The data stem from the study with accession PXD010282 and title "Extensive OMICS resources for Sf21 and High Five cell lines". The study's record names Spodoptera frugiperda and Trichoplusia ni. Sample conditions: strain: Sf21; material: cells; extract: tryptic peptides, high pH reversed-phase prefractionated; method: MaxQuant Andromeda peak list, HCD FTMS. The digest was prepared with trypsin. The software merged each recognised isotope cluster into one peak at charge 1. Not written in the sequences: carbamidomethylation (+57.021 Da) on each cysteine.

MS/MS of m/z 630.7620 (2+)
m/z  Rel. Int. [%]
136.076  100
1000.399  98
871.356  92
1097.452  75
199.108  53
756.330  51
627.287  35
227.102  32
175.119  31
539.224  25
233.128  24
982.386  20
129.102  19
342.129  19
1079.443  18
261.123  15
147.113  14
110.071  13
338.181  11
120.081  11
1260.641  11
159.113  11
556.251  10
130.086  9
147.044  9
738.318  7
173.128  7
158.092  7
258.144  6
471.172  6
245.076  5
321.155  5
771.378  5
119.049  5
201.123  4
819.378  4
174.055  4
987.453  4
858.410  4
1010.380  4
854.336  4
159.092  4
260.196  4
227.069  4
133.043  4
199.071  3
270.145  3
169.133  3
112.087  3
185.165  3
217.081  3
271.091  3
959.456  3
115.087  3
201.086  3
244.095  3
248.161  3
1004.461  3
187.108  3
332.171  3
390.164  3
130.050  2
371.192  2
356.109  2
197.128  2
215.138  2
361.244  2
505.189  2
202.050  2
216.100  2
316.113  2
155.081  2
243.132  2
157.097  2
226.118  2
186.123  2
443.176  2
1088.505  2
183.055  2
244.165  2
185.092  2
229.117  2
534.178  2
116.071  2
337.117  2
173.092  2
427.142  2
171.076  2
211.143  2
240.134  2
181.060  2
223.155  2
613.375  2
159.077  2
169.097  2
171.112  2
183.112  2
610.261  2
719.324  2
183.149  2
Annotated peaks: 112.09 -> immonium R-NH3 | 136.08 -> immonium Y | 158.09 -> y1-NH3 | 159.09 -> immonium W | 173.09 -> internal EA-CO | 175.12 -> y1 | 199.11 -> internal PE-CO | 201.09 -> internal EA | 217.08 -> internal ED-CO | 227.10 -> internal PE | 233.13 -> a2 | 245.08 -> internal ED | 261.12 -> b2 | 316.11 -> internal DEA | 321.16 -> y2-NH3 | 338.18 -> y2 | 342.13 -> internal PED | 390.16 -> b3 | 471.17 -> internal PEDE | 505.19 -> b4 | 534.18 -> internal DEAW[+31.9898] | 539.22 -> y3-NH3 | 556.25 -> y3 | 610.26 -> y4-NH3 | 627.29 -> y4 | 738.32 -> y5-H2O | 756.33 -> y5 | 854.34 -> y6-NH3 | 871.36 -> y6 | 982.39 -> y7-H2O | 1000.40 -> y7 | 1079.44 -> y8-H2O | 1097.45 -> y8
Best match: YPEDEAW[+31.9898]YR, strong, 90%
Modifications: dioxidation on W7
Calculated mass: 1259.5095 Da
Share of listed intensity explained: 75%
Bond coverage: 8 of 8
Measured neutral mass: 1259.509 Da